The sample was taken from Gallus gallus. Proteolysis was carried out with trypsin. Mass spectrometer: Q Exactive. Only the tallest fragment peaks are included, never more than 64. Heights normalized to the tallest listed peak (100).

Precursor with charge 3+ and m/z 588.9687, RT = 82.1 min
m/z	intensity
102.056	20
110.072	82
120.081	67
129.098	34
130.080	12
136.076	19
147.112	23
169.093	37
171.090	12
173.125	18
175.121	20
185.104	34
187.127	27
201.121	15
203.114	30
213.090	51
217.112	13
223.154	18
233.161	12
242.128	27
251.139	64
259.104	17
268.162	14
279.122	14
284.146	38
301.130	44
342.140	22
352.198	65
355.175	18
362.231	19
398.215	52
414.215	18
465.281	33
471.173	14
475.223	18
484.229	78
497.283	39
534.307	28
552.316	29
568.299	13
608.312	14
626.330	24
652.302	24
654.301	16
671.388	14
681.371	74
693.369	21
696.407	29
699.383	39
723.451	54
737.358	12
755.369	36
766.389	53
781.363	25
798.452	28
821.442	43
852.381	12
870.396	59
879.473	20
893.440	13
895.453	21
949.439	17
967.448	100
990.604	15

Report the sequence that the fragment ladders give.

Charge 3+ and m/z 588.9687 put the neutral mass of the precursor at 1763.884 Da.

Reading from the C-terminal end, the y series starts at water plus a proton (19.018):
y1 147.112: +128.094 = K
y? 398.215: +251.103 = perhaps H + N (order unknown)
y? 497.283: +99.068 = V
y? 626.330: +129.047 = E
y? 755.369: +129.039 = E
y? 870.396: +115.027 = D
y? 967.448: +97.052 = P
Mass difference, last y ion to MH+: 797.44 = residues left unassigned

b fragments, read from the N-terminus, starting with one proton (1.007):
b? 352.198: +351.191 = residues left unassigned
b? 465.281: +113.083 = L/I
b? 552.316: +87.035 = S
b? 699.383: +147.067 = F
b? 798.452: +99.069 = V

The steps fix [gap 351.191]LSFVPDEEV[gap 251.103]K, where a mass stands for residues that they leave open. L is written for L/I.

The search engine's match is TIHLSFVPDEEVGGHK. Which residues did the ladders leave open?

TIH accounts for the 351.191 gap (calc. 351.191).
GGH accounts for the 251.103 gap (calc. 251.102).
Calculated mass 1763.884 Da; observed 1763.884 Da.

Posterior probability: 99%
Ion assignments: 102.056 -> immonium E, 110.072 -> immonium H, 120.081 -> immonium F, 147.112 -> y1, 352.198 -> b3, 398.215 -> y4, 465.281 -> b4, 471.173 -> int(PDEE), 475.223 -> y9-H2O++, 484.229 -> y9++, 497.283 -> y5, 534.307 -> b5-H2O, 552.316 -> b5, 608.312 -> y6-H2O, 626.330 -> y6, 671.388 -> a6, 681.371 -> b6-H2O, 699.383 -> b6, 737.358 -> y7-H2O, 755.369 -> y7, 798.452 -> b7, 852.381 -> y8-H2O, 870.396 -> y8, 949.439 -> y9-H2O, 967.448 -> y9